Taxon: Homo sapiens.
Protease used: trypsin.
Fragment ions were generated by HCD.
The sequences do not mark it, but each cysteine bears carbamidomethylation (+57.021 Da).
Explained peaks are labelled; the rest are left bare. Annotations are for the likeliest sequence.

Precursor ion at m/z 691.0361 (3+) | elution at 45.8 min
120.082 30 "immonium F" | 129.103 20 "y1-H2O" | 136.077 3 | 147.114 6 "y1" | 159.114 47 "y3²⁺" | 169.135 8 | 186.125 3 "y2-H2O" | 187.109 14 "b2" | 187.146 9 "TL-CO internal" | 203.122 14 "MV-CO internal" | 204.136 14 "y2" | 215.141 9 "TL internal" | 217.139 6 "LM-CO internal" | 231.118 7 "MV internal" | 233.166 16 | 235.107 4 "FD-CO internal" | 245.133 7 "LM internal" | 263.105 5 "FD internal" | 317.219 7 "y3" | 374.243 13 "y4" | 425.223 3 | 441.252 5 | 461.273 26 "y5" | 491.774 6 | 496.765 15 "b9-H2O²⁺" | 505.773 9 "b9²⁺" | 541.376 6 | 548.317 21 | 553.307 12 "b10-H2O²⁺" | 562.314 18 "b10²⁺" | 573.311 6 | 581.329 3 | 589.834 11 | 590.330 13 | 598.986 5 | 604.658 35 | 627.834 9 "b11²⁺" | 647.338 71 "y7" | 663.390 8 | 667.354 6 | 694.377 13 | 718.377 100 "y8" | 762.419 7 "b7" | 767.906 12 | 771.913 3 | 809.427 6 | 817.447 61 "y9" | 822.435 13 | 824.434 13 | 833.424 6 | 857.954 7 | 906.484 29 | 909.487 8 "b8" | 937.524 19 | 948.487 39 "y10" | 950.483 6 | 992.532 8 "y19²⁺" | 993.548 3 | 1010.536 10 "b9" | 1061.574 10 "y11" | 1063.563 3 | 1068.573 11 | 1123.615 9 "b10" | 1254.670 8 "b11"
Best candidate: SVKKGFDFTLMVAGESGLGK
Chance of being right: 99%
Modifications: none
Formula: C93H151N23O28S
Error: +2.2 ppm
Bonds covered: 14 of 19